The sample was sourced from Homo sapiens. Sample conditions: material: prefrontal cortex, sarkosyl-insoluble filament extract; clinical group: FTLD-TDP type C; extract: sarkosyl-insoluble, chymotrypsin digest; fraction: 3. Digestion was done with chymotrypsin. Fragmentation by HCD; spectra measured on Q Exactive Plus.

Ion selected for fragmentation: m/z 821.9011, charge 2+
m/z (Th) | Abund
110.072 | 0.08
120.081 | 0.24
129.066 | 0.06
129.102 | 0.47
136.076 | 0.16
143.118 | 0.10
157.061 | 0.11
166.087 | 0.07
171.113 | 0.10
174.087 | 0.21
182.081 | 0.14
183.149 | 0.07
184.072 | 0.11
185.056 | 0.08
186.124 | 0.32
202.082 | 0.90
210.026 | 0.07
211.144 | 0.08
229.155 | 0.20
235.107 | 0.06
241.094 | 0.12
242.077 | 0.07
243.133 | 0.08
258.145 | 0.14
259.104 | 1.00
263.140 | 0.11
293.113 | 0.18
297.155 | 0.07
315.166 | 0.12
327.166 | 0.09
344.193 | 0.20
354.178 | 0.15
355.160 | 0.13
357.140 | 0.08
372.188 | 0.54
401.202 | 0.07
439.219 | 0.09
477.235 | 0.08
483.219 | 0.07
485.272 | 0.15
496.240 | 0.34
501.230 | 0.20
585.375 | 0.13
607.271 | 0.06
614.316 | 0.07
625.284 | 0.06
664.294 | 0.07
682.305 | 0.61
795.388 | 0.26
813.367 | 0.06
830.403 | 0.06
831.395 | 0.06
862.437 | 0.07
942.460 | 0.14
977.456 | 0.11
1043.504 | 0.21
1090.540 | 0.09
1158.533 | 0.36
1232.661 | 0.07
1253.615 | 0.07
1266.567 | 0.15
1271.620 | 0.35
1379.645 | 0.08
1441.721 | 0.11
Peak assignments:
- y1 +Y, 182.081
- y3 +KE, 439.219
- y4 +G, 496.240
- y5 +E, 625.284
- y6 +G, 682.305
- y7 +I, 795.388
- y8 +F, 942.460
- y9 +T, 1043.504
- y10 +D, 1158.533
- y11 +L, 1271.620
- y13 +GL, 1441.721
- b2 +NS, 202.082
- b3 +G, 259.104
- b4 +L, 372.188
- b5 +L, 485.272
- y2-H2O, 293.113
- y5-H2O, 607.271
- y6-H2O, 664.294
- y11-H2O, 1253.615
- b2-H2O, 184.072
- b2-NH3, 185.056
- b3-H2O, 241.094
- b3-NH3, 242.077
- b4-H2O, 354.178
- b4-NH3, 355.160
- b8-H2O, 830.403
- b8-NH3, 831.395
- a2, 174.087
- a4, 344.193
- internal GL-CO, 143.118
- internal GL, 171.113
- internal GK, 186.124
- internal KE, 258.145
- internal EGK-H2O, 297.155
- internal EGK, 315.166
- internal LDTF, 477.235
- imm. F, 120.081
- imm. Y, 136.076
Peptide call: NSGLLDTFIGEGKEY (near certain)
PTMs: none
Chemical formula: C73H111N17O26
Bonds covered: 12 of 14
Stretches of unproven order: N1-S2, K13-E14